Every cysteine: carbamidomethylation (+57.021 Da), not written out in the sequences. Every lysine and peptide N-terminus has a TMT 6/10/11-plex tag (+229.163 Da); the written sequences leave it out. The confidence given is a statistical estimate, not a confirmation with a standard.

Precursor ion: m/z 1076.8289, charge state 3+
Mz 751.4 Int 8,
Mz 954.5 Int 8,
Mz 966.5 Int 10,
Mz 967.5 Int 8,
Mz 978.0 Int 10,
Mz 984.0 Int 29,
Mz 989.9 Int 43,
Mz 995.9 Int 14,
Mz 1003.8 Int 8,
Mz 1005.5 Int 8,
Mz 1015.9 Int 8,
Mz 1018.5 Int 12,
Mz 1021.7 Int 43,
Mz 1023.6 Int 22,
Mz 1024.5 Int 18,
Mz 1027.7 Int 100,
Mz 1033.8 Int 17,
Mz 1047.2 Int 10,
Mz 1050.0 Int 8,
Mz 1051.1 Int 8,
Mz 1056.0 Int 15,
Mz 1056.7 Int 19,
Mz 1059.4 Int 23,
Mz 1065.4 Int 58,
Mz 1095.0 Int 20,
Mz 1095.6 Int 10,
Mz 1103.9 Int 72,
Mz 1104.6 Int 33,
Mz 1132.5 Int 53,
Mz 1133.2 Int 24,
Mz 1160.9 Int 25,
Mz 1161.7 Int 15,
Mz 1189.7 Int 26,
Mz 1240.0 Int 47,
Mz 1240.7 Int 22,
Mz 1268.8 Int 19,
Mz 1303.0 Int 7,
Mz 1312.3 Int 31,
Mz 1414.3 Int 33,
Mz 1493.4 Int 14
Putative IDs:
- EAESCDCLQGFQLTHSLGGGTGSGM[Oxidation]GTLL, 0.75
Observed mass: 3227.465 Da
Interpreted peaks:
b17(2+): 1103.9
b18(2+): 1132.5
b21(2+): 1240.0
b19(2+): 1160.9
y12: 1023.6
y12 M+1: 1024.5
y21(2+): 1018.5
b16(2+): 1047.2
y11: 966.5
y8: 751.4
b15(2+): 1003.8
y12-18: 1005.5

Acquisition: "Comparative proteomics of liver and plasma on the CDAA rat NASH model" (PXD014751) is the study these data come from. Sample: Rattus norvegicus. Conditions of this sample: strain: Han Wistar (RjHan:WI); time: 12 weeks on diet; diet: CDAA and CSAA animals mixed in one TMT plex. Peptides were produced with trypsin as the protease. Fragment spectra were generated by CID and measured on Orbitrap Fusion Lumos. Low-resolution MS/MS; allow 0.5 m/z on fragment masses.